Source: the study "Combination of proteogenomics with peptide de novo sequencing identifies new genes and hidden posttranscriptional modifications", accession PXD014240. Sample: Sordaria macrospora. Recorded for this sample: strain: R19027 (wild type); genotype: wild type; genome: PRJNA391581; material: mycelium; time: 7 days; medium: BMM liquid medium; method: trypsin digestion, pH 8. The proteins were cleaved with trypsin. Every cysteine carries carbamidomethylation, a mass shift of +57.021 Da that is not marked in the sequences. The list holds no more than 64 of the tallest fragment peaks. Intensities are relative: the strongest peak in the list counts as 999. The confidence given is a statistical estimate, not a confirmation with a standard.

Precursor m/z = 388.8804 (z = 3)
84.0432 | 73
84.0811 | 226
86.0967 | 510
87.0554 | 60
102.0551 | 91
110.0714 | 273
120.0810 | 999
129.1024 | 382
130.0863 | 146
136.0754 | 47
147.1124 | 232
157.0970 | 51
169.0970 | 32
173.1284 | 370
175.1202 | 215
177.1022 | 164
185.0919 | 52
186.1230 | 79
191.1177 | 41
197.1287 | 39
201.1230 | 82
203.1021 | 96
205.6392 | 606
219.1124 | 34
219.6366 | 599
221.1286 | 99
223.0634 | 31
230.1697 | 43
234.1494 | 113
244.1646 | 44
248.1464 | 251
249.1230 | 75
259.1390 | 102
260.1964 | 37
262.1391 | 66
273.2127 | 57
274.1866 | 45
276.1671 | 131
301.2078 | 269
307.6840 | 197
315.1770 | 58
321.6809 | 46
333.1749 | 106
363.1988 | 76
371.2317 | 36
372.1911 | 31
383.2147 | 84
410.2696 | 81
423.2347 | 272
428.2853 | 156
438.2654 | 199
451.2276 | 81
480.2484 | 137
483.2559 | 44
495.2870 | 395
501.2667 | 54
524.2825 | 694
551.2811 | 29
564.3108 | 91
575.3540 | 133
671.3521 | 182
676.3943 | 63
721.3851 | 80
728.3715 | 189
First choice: SLDKGLAFADK
Estimated confidence: 99%
Other candidates: -
Mods: none
Theoretical neutral mass: 1163.6186 Da
Mass error: +0.6 ppm
Intensity explained: 33%
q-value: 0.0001
Peak annotations: immonium F (120.0810) | immonium L/I (86.0967) | y1-H2O (129.1024) | a2 (173.1284) | y1 (147.1124) | immonium K-NH3 (84.0811) | y1-NH3 (130.0863) | y4 (480.2484) | y3 (333.1749) | b2 (201.1230) | y7 (721.3851) | y2 (262.1391) | b5 (501.2667) | b5-H2O (483.2559) | y5 (551.2811)